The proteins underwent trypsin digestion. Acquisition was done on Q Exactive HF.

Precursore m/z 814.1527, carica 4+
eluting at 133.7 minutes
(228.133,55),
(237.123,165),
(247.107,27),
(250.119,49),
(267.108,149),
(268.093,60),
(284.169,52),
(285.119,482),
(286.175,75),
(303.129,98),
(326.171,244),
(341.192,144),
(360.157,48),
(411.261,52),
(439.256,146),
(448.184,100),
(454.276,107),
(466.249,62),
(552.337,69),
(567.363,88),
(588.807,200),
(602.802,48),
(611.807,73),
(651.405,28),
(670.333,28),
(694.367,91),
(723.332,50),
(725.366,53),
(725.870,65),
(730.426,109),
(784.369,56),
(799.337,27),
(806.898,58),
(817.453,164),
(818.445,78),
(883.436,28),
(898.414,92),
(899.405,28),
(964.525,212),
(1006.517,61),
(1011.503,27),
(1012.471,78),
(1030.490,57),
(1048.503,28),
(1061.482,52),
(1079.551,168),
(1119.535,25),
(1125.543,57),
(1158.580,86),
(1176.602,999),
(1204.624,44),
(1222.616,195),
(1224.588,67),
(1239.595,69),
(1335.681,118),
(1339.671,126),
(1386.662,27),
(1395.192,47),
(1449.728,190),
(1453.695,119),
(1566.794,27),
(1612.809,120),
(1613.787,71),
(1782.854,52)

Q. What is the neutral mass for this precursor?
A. 3252.582 Da = 4 × (m/z − 1.00728).

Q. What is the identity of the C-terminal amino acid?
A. The residue is lysine (K).

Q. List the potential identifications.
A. NSTYPIDLIVSHMSEINYPDFSYLLGHK
How sure: 99%

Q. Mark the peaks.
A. {"228.133": "int IN", "284.169": "y2", "285.119": "b3-18", "303.129": "b3", "326.171": "int PID", "341.192": "y3", "360.157": "int PDF", "439.256": "int PIDL", "448.184": "b4-18", "454.276": "y4", "552.337": "int PIDLI", "567.363": "y5", "588.807": "y10^2+", "651.405": "int PIDLIV", "670.333": "y11^2+", "723.332": "int PDFSYL", "730.426": "y6", "817.453": "y7", "883.436": "y15-17^2+", "964.525": "y8", "1030.490": "b18-18^2+", "1079.551": "y9", "1158.580": "y10-18", "1176.602": "y10", "1339.671": "y11", "1453.695": "y12", "1566.794": "y13", "1782.854": "y15"}

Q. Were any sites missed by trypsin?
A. No missed sites.